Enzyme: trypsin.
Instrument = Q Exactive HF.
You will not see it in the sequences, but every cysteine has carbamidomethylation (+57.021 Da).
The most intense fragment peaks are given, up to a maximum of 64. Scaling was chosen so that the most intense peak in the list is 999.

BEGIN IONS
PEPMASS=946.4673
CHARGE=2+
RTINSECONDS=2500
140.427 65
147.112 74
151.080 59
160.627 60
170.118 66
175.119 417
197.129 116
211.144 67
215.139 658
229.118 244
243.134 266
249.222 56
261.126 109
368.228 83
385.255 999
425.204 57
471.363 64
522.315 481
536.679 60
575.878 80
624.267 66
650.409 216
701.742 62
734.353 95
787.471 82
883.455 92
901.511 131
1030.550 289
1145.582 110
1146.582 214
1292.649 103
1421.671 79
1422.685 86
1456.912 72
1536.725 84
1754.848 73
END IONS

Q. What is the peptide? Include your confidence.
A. EILDEFDENHKHPIR (very strong)

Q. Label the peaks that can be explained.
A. 175.12 [y1]; 211.14 [PI internal]; 215.14 [a2]; 229.12 [LD internal]; 243.13 [b2]; 368.23 [y3-NH3]; 385.26 [y3]; 522.32 [y4]; 650.41 [y5]; 787.47 [y6]; 901.51 [y7]; 1030.55 [y8]; 1145.58 [y9]; 1292.65 [y10]; 1536.73 [y12]

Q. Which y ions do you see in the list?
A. y1, y3, y4, y5, y6, y7, y8, y9, y10 and y12.